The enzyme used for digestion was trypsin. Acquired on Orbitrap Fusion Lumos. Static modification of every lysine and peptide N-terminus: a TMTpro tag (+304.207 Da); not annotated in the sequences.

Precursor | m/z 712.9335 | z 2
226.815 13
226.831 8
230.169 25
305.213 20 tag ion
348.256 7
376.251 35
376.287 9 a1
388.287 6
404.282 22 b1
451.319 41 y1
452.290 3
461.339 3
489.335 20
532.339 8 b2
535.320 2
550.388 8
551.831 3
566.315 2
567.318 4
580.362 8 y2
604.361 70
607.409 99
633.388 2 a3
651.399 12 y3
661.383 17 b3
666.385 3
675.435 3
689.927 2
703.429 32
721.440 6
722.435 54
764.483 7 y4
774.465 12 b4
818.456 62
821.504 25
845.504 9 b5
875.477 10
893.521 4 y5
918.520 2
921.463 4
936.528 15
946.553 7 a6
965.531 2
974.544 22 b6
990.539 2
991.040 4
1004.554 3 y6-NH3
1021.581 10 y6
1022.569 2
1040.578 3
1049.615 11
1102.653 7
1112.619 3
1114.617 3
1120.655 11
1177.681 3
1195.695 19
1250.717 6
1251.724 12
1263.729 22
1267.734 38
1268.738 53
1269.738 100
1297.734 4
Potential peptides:
  VQELAEK: very high
Modified residues: only the fixed ones
Monoisotopic mass: 1423.8532 Da
Precursor error: -0.5 ppm
Bond coverage: 6 of 6
Order not shown by the fragments: none